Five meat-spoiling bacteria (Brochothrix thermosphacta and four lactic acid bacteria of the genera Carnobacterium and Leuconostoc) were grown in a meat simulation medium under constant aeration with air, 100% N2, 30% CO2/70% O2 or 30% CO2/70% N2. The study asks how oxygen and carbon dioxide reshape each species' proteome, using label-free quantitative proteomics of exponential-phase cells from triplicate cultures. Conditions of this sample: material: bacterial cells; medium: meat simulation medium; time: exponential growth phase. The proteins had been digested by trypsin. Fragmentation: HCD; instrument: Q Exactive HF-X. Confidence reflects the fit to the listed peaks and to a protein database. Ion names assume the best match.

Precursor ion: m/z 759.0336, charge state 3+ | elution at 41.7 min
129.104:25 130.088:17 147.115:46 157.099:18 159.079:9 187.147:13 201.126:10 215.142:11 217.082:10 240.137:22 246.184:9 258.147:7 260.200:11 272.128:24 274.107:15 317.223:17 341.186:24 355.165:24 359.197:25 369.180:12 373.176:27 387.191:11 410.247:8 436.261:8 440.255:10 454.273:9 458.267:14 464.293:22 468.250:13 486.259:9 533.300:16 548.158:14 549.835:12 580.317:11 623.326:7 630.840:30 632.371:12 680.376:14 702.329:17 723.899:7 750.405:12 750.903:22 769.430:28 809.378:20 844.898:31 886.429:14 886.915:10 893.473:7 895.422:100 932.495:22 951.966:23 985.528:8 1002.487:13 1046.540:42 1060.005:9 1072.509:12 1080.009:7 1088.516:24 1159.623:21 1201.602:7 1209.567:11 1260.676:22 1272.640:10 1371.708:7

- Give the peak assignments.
  y1 147.12, y2 260.20, y4 464.29, y9 1072.51, y10 1209.57, y12(2+) 702.33, y14(2+) 809.38, y15(2+) 844.90, y16(2+) 895.42, y17(2+) 951.97, y18(2+) 1002.49, y19(2+) 1060.01, y20(2+) 1088.52, b2 157.10, b3 272.13, b4 373.18, b5 486.26, y1-NH3 130.09, y16-NH3(2+) 886.92, y20-NH3(2+) 1080.01, b4-H2O 355.17, b5-H2O 468.25, a2 129.10, a5 458.27, internal-TI-CO 187.15, internal-TI 215.14, internal-GDT 274.11, internal-GDTI 387.19

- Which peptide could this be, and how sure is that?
  VGDTITAVDGHHYENSDGFIK
Estimated confidence: 99%
Alternative assignments: none close
Apparently also in the isolation window: ASVTLNYHVTDAVK (2+), giving b2 159.08, y2 246.18, b3 258.15, y3 317.22, b4 359.20, y5 533.30, y6 632.37, y7 769.43, y8 932.50, b9 985.53, y9 1046.54, y10 1159.62, b11 1201.60, y11 1260.68, b12 1272.64, b13 1371.71